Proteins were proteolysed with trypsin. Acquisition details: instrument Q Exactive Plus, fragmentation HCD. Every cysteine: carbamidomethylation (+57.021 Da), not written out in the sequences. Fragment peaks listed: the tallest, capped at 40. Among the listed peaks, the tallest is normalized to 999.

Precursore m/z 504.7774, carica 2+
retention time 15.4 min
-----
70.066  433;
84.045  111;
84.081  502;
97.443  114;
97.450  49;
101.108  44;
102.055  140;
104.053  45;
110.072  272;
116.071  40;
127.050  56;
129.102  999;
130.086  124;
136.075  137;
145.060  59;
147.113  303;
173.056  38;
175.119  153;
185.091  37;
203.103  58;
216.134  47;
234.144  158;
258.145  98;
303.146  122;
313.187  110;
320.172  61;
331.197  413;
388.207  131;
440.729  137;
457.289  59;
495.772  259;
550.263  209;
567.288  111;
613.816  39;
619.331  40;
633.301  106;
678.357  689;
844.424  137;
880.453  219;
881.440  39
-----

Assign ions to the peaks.
147.113 y1 +K; 234.144 y2 +S; 331.197 y3 +P; 320.172 b2 +YR; 550.263 b4 +TE; 678.357 b5 +K; 388.207 b6++ +P; 129.102 y1-H2O; 130.086 y1-NH3; 216.134 y2-H2O; 313.187 y3-H2O; 303.146 b2-NH3; 844.424 b7-H2O; 495.772 precursor-H2O++; 185.091 internal-PS; 258.145 internal-EK; 70.066 imm(P); 84.045 imm(E-H2O); 84.081 imm(K-NH3); 101.108 imm(K); 102.055 imm(E); 136.075 imm(Y)

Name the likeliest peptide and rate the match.
* YRTEKPSK: very strong